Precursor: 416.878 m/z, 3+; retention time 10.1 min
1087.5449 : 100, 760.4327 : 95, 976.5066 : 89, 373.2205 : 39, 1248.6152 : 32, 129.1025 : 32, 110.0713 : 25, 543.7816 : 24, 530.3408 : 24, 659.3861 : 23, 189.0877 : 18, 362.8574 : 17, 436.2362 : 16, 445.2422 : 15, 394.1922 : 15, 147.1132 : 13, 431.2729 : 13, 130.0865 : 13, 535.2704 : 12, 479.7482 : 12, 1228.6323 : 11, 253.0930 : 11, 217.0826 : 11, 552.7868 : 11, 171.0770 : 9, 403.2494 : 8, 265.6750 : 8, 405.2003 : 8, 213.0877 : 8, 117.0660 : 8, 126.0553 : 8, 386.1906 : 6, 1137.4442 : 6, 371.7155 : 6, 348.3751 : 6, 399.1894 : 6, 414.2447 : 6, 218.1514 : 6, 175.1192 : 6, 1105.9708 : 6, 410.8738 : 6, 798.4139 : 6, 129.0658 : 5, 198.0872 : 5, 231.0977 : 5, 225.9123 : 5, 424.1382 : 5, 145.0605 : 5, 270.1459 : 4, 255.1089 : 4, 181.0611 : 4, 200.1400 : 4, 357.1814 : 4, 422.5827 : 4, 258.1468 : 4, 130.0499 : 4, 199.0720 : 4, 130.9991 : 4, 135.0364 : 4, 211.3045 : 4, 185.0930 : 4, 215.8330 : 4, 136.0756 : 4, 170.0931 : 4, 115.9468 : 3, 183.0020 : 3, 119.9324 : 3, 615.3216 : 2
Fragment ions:
y_1 +K: 147.11
y_3 +RQ: 431.27
y_4 +V: 530.34
y_4++: 265.68
y_5 +E: 659.39
y_6 +T: 760.43
y_7++ +E: 445.24
y_8 +S: 976.51
y_9++ +Q: 552.79
b_2 +GS: 145.06
y_1-H2O: 129.10
y_1-NH3: 130.09
y_2-NH3: 258.15
y_3-NH3: 414.24
y_6-H2O++: 371.72
y_7-H2O++: 436.24
y_8-H2O++: 479.75
y_9-NH3: 1087.54
y_9-H2O++: 543.78
b_3-H2O: 255.11
a_2: 117.07
precursor-H2O+++: 410.87
precursor: 1248.62
SE-CO internal: 189.09
SE-H2O internal: 199.07
ET-H2O internal: 213.09
SE internal: 217.08
ET internal: 231.10
Sequence: GSQSETEVRQK [near certain]
Molecular formula: C49H85N17O21; Calculated monoisotopic mass: 1247.6106 Da; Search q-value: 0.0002; Protein match: Epithelial-stromal interaction protein 1 (EPSTI1, Q96J88); Location: 112-122; Order taken from the database: G1-S2, R9-Q10

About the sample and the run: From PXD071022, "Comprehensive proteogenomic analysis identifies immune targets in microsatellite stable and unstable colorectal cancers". Sample: Homo sapiens. Sample conditions: material: primary tumor tissue (colon); clinical group: colorectal adenocarcinoma; extract: HLA class I peptides (W6/32 immunoprecipitation). The workflow contained no protease digestion step. The instrument in this experiment was Orbitrap Ascend.